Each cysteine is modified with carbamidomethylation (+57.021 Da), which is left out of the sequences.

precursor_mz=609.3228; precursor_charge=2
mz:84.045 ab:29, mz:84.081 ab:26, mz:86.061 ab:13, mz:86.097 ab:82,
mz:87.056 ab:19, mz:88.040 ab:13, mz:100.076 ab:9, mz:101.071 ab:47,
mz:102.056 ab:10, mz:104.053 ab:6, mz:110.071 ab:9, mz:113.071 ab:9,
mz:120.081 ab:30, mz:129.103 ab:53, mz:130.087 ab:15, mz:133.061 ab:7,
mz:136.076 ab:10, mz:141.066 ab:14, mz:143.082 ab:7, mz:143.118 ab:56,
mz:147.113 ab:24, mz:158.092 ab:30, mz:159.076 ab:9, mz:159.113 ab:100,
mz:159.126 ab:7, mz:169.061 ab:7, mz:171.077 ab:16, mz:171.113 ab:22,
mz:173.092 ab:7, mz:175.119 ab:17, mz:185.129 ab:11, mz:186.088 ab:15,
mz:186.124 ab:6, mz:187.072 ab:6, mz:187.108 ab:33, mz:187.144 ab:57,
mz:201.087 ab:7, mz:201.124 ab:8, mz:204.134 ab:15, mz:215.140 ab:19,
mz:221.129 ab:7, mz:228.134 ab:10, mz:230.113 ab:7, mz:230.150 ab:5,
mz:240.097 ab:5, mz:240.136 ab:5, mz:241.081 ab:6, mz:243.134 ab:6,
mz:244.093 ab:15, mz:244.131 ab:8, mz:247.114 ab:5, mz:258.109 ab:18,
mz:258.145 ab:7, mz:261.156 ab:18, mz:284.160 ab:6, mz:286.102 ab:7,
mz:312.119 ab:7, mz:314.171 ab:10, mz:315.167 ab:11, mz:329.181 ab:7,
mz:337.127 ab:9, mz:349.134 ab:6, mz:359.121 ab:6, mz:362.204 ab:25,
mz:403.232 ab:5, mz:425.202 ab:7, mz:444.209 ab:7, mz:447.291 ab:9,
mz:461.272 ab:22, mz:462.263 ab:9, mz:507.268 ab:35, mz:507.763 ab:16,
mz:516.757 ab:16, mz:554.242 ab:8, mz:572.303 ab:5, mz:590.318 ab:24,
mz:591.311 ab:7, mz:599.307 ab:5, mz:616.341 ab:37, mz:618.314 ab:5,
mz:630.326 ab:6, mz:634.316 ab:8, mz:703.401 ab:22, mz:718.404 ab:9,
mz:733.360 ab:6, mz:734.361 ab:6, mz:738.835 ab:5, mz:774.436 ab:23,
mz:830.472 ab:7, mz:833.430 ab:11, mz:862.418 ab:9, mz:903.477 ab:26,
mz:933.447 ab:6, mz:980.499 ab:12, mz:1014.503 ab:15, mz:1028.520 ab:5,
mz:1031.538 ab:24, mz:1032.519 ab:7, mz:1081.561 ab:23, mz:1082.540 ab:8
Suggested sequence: SVQEALEVTNK (very high)
Formula: C51H88N14O20; Calculated monoisotopic mass: 1216.6299 Da; Intensity explained: 47%; Source protein: Fe-S iron-sulfur cluster assembly protein, NifU family (nifU, B0MA18); Observed mass: 1216.631 Da; Stretches of unproven order: S1-V2
Assignments: 147.11 = y1; 261.16 = y2; 362.20 = y3; 461.27 = y4; 590.32 = y5; 703.40 = y6; 774.44 = y7; 903.48 = y8; 1031.54 = y9; 187.11 = b2; 315.17 = b3; 444.21 = b4; 129.10 = y1-H2O; 130.09 = y1-NH3; 244.13 = y2-NH3; 572.30 = y5-H2O; 1014.50 = y9-NH3; 507.27 = y9-H2O++; 507.76 = y9-NH3++; 159.11 = a2; 314.17 = internal EAL; 84.05 = E-H2O immonium; 84.08 = K-NH3 immonium; 86.10 = L/I immonium; 87.06 = N immonium; 101.07 = Q immonium; 102.06 = E immonium

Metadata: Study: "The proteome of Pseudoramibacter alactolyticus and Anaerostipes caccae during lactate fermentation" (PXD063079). The study's record names Anaerostipes caccae and Pseudoramibacter alactolyticus. The sample: material: cells; time: mid-exponential phase. Digestion protease: trypsin. How were the spectra acquired? On Q Exactive, using HCD.